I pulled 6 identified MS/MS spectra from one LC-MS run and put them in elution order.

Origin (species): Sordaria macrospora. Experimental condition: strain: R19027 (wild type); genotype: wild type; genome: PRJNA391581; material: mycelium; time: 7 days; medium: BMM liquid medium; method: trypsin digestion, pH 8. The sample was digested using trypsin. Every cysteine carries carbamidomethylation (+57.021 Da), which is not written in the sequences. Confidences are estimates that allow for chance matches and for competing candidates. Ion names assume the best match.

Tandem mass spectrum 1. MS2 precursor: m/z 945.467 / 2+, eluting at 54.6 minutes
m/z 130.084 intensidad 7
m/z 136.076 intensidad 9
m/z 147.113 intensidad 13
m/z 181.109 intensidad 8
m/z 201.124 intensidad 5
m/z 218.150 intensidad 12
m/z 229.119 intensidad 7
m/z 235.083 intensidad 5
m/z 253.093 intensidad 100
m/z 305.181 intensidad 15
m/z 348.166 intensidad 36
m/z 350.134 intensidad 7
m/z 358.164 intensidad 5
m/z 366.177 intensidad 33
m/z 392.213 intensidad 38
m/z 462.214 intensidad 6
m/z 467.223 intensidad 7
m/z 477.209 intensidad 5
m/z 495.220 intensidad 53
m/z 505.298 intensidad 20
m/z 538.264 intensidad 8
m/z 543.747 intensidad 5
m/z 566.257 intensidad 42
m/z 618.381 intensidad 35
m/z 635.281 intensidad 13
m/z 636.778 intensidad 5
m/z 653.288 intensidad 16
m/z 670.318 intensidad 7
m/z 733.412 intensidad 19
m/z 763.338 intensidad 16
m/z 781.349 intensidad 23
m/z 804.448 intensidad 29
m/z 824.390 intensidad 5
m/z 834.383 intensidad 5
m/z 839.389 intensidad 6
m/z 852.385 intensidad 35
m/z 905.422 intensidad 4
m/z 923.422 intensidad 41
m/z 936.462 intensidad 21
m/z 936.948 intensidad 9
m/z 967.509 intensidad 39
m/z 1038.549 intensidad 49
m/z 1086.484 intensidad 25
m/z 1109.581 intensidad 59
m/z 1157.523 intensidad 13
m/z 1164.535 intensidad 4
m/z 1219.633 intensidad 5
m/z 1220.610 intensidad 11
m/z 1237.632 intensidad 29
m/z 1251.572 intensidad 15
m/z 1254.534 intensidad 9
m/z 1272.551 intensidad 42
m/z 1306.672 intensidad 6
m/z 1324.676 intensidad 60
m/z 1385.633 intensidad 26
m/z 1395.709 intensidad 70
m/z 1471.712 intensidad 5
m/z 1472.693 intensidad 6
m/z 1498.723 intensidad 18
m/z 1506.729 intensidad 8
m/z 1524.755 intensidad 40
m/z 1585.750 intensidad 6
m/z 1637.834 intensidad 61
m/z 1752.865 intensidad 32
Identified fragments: y1 +K at 147.113 | y2 +A at 218.150 | y3 +S at 305.181 | y4 +S at 392.213 | y5 +L at 505.298 | y6 +L at 618.381 | y7 +D at 733.412 | y8 +A at 804.448 | y9 +Y at 967.509 | y10 +A at 1038.549 | y11 +A at 1109.581 | y12 +Q at 1237.632 | y13 +S at 1324.676 | y14 +A at 1395.709 | y15 +E at 1524.755 | y16 +L at 1637.834 | y17 +D at 1752.865 | b2 +HD at 253.093 | b3 +L at 366.177 | b4 +E at 495.220 | b5 +A at 566.257 | b6 +S at 653.288 | b7 +Q at 781.349 | b8 +A at 852.385 | b9 +A at 923.422 | b9++ at 462.214 | b10 +Y at 1086.484 | b10++ at 543.747 | b11 +A at 1157.523 | b12 +D at 1272.551 | b12++ at 636.778 | b13 +L at 1385.633 | b14 +L at 1498.723 | b15 +S at 1585.750 | y1-NH3 at 130.084 | y2-NH3 at 201.124 | y12-H2O at 1219.633 | y12-NH3 at 1220.610 | y13-H2O at 1306.672 | b2-H2O at 235.083 | b3-H2O at 348.166 | b4-H2O at 477.209 | b6-H2O at 635.281 | b7-H2O at 763.338 | b12-H2O at 1254.534 | a4 at 467.223 | a5 at 538.264 | a8 at 824.390 | precursor-H2O++ at 936.462 | precursor-NH3++ at 936.948 | DL internal at 229.119 | YAD internal at 350.134 | imm Y at 136.076
Proposed peptide: HDLEASQAAYADLLSSAK
Posterior probability: 99%
Mods: none
Theoretical neutral mass: 1888.9167 Da
Source protein: IVY1 protein (SMACR_05470, A0A8S8ZIE2)
Species: Sordaria macrospora
Measured neutral mass: 1888.919 Da

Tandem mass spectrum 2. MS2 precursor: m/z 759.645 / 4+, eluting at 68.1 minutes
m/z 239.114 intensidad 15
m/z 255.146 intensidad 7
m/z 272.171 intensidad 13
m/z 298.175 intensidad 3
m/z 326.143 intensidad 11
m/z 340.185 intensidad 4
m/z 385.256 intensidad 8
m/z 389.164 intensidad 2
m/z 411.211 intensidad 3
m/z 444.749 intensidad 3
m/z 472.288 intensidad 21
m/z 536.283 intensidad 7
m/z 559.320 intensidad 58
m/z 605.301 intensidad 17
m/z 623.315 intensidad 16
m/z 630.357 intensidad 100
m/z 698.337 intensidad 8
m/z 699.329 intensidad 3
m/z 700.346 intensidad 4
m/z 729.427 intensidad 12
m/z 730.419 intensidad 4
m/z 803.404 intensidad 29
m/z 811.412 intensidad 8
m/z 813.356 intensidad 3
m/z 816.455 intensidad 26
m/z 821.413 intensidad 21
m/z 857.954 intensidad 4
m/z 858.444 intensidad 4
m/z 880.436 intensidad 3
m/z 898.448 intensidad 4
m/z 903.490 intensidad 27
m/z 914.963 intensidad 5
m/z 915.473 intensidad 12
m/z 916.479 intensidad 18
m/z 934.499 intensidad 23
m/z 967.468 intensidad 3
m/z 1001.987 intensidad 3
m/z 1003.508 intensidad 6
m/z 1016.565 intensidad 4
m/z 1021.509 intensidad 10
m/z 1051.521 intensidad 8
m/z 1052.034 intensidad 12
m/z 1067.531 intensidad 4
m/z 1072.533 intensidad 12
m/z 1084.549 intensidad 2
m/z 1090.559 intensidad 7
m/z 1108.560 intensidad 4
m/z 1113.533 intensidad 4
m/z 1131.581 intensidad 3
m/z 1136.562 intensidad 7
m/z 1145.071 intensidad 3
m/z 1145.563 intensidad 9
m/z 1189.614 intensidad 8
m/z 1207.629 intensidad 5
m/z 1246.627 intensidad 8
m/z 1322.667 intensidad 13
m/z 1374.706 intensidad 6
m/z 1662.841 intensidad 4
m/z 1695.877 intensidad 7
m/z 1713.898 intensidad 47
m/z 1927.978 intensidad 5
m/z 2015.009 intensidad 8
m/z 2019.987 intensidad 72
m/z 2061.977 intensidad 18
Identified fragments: y2 +PR at 272.171 | y3 +L at 385.256 | y4 +S at 472.288 | y5 +S at 559.320 | y6 +A at 630.357 | y7 +V at 729.427 | y8 +S at 816.455 | y9 +S at 903.490 | y10 +L at 1016.565 | y12 +DD at 1246.627 | y13 +K at 1374.706 | y16 +PLE at 1713.898 | y17++ +D at 914.963 | y18 +V at 1927.978 | y19 +S at 2015.009 | y20++ +S at 1051.521 | b2 +TH at 239.114 | b3 +S at 326.143 | b5 +PL at 536.283 | b6 +S at 623.315 | b8 +PT at 821.413 | b8++ at 411.211 | b9 +I at 934.499 | b11 +SS at 1108.560 | b12 +V at 1207.629 | b13 +D at 1322.667 | b19 at 2019.987 | y2-NH3 at 255.146 | y16-H2O at 1695.877 | b6-H2O at 605.301 | b8-H2O at 803.404 | b9-H2O at 916.479 | b10-H2O at 1003.508 | b11-H2O at 1090.559 | b12-H2O at 1189.614 | b19-NH3++ at 1001.987 | b22-H2O++ at 1145.071 | b22-NH3++ at 1145.563 | SPL internal at 298.175 | PLE internal at 340.185 | SSVD internal at 389.164 | PLEKDD internal at 698.337
Proposed peptide: THSPLSPTISSVDPLEKDDLSSVASSLPR
Posterior probability: 99%
Mods: none
Theoretical neutral mass: 3034.5459 Da
Source protein: Phosphoglycerate mutase family protein (SMACR_00793, A0A8S9A2E3)
Species: Sordaria macrospora
Measured neutral mass: 3034.551 Da

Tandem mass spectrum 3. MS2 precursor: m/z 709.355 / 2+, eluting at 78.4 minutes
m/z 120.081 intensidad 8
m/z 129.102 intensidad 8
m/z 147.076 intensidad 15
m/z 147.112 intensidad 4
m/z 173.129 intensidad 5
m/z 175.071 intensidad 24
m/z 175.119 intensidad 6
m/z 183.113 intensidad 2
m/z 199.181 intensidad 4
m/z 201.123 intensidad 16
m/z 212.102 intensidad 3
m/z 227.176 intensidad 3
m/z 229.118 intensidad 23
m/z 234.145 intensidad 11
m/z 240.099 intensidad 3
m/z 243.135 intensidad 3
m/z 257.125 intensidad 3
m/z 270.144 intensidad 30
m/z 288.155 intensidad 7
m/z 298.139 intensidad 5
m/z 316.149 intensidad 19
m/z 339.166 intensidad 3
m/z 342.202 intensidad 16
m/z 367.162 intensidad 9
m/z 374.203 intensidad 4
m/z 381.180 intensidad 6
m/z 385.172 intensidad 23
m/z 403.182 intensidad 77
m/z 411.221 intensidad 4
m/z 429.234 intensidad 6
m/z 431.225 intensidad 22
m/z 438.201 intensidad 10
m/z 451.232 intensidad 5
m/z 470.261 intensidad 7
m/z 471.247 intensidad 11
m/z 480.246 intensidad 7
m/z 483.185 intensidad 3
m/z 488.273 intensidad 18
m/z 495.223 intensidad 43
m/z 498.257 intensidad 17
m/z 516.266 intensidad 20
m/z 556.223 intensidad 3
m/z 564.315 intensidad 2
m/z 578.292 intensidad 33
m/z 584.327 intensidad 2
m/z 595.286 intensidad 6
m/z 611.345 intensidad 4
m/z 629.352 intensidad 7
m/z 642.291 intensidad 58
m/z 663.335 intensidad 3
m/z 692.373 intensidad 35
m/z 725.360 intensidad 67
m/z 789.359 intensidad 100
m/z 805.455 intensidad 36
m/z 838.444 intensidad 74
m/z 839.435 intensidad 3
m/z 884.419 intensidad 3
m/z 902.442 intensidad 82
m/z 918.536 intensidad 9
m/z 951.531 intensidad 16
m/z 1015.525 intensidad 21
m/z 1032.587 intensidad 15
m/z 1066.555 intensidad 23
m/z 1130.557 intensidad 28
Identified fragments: y1 +K at 147.112 | y2 +S at 234.145 | y3 +M[Oxidation] at 381.180 | y4 +G at 438.201 | y5 +G at 495.223 | y6 +F at 642.291 | y7 +F at 789.359 | y8 +L at 902.442 | y9 +I at 1015.525 | y10 +D at 1130.557 | b2 +SS at 175.071 | b3 +L at 288.155 | b4 +D at 403.182 | b5 +I at 516.266 | b6 +L at 629.352 | y1-H2O at 129.102 | y4-CH4SO at 374.203 | y5-CH4SO at 431.225 | y6-CH4SO at 578.292 | y7-CH4SO at 725.360 | y8-CH4SO at 838.444 | y9-CH4SO at 951.531 | y10-CH4SO at 1066.555 | b3-H2O at 270.144 | b4-H2O at 385.172 | b5-H2O at 498.257 | b6-H2O at 611.345 | a2 at 147.076 | a5 at 488.273 | SL-CO internal at 173.129 | SL-H2O internal at 183.113 | IL-CO internal at 199.181 | SL internal at 201.123 | IL internal at 227.176 | LD internal at 229.118 | SLD-H2O internal at 298.139 | SLD internal at 316.149 | LDI internal at 342.202 | SLDI internal at 429.234 | imm F at 120.081
Proposed peptide: SSLDILFFGGM[Oxidation]SK
Posterior probability: 99%
Mods: oxidation on M11
Theoretical neutral mass: 1416.6959 Da
Source protein: Beige protein homolog 1 (SMACR_01350, A0A8S8ZYA7)
Species: Sordaria macrospora
Measured neutral mass: 1416.695 Da
Apparently also in the isolation window: EGAQNLLGAIFER (2+), giving y1 at 175.119 | y3 at 451.232 | y4 at 564.315 | y6 at 692.373 | y7 at 805.455 | y8 at 918.536 | y9 at 1032.587

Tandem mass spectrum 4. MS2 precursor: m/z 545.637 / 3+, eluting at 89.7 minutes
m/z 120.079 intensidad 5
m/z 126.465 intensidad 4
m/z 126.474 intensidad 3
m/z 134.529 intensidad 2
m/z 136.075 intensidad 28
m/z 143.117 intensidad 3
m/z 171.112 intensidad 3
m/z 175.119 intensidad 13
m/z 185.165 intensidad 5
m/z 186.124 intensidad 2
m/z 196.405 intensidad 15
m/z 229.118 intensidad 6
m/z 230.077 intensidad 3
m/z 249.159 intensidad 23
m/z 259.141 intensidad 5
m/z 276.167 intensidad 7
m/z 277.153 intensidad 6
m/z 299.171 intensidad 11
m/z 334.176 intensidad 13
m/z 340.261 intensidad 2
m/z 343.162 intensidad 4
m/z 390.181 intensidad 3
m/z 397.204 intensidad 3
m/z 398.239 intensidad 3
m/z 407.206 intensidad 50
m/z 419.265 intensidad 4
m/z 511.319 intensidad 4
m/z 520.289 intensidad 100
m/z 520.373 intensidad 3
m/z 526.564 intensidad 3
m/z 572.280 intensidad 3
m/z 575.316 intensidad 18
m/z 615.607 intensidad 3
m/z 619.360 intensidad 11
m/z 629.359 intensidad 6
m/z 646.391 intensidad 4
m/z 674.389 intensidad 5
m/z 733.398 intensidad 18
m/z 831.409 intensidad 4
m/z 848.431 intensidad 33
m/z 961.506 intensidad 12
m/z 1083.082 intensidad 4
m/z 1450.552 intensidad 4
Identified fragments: y1 +R at 175.119 | y2 +T at 276.167 | y3 +M at 407.206 | y4 +I at 520.289 | y5 +V at 619.360 | y6 +N at 733.398 | y7 +D at 848.431 | y8 +L at 961.506 | b2 +YL at 277.153 | b3 +G at 334.176 | b5 +LQ at 575.316 | b6 +V at 674.389 | y3-NH3 at 390.181 | y7-NH3 at 831.409 | b2-H2O at 259.141 | a2 at 249.159 | a6 at 646.391 | LG-CO internal at 143.117 | LG internal at 171.112 | LD internal at 229.118 | DN internal at 230.077 | GLQ internal at 299.171 | LDN internal at 343.162 | GLQV internal at 398.239 | imm Y at 136.075
Proposed peptide: YLGLQVLDNVIMTR
Posterior probability: 99%
Mods: none
Theoretical neutral mass: 1633.8862 Da
Source protein: Importin N-terminal domain-containing protein (SMACR_02502, A0A8S8ZG42)
Species: Sordaria macrospora
Measured neutral mass: 1633.889 Da

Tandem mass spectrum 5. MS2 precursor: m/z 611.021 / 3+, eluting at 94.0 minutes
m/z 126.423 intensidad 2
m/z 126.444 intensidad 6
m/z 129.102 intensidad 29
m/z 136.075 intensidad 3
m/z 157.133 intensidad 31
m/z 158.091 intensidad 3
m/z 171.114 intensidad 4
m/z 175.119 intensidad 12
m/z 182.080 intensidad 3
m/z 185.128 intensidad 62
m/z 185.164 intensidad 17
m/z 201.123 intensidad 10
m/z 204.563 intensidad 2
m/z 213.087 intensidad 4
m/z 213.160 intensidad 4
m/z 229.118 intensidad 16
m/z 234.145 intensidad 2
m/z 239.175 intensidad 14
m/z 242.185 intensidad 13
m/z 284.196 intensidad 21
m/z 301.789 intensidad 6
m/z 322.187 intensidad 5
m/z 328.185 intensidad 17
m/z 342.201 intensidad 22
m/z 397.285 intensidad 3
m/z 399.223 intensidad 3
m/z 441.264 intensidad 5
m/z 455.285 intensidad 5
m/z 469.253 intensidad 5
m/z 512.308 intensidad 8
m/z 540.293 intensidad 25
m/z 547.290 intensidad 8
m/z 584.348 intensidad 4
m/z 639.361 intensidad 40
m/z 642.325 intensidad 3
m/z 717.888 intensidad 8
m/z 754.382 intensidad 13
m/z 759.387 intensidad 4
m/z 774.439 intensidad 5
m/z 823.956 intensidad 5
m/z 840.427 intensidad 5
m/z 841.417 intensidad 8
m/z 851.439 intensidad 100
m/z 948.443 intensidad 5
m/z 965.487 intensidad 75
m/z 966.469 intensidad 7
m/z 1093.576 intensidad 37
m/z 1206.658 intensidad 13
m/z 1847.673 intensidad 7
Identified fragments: y1 +R at 175.119 | y2 +F at 322.187 | y3 +F at 469.253 | y4 +A at 540.293 | y5 +V at 639.361 | y6 +D at 754.382 | y7 +P at 851.439 | y8 +N at 965.487 | y9 +K at 1093.576 | y9++ at 547.290 | y10 +L at 1206.658 | y12++ +DL at 717.888 | y13++ +I at 774.439 | y14++ +V at 823.956 | b2 +LA at 185.128 | b3 +V at 284.196 | b4 +I at 397.285 | b5 +D at 512.308 | y1-NH3 at 158.091 | y8-NH3 at 948.443 | a2 at 157.133 | AV internal at 171.114 | VI-CO internal at 185.164 | ID-CO internal at 201.123 | PD internal at 213.087 | VI internal at 213.160 | ID internal at 229.118 | LK internal at 242.185 | VID internal at 328.185 | IDL internal at 342.201 | AVID internal at 399.223 | IDLL internal at 455.285
Proposed peptide: LAVIDLLKNPDVAFFR
Posterior probability: 99%
Mods: none
Theoretical neutral mass: 1830.0404 Da
Source protein: glucokinase (SMACR_01265, A0A8S8ZXR2)
Species: Sordaria macrospora
Measured neutral mass: 1830.041 Da

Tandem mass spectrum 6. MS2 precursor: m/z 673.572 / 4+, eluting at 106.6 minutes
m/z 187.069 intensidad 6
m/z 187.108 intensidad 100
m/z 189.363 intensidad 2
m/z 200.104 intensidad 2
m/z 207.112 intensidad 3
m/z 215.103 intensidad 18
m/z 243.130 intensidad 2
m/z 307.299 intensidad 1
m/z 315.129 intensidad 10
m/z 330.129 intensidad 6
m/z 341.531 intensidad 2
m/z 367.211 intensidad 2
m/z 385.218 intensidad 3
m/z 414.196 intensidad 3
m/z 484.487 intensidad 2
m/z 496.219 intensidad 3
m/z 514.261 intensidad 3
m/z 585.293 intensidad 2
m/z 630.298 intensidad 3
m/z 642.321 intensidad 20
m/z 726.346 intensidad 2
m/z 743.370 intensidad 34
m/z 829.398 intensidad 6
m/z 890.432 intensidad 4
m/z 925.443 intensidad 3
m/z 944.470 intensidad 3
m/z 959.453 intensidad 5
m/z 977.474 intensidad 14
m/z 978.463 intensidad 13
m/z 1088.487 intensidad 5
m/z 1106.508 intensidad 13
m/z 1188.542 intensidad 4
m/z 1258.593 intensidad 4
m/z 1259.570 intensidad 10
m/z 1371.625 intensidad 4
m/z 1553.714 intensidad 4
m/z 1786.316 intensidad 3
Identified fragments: y3 +HTK at 385.218 | y4 +E at 514.261 | y5 +A at 585.293 | y6 +G at 642.321 | y7 +T at 743.370 | y8 +F at 890.432 | y9 +S at 977.474 | y10 +E at 1106.508 | b2 +DV at 215.103 | b3 +D at 330.129 | y3-H2O at 367.211 | y7-NH3 at 726.346 | y9-H2O at 959.453 | y10-H2O at 1088.487 | a2 at 187.108 | DA internal at 187.069 | AQ internal at 200.104 | DAQ internal at 315.129 | VDAQ internal at 414.196
Proposed peptide: DVDAQVFQHVFDALESFTGAEHTK
Posterior probability: 90%
Mods: none
Theoretical neutral mass: 2690.2613 Da
Source protein: Partial AB-hydrolase lipase domain-containing protein (SMACR_09057, A0A8S9A2R9)
Species: Sordaria macrospora
Measured neutral mass: 2690.259 Da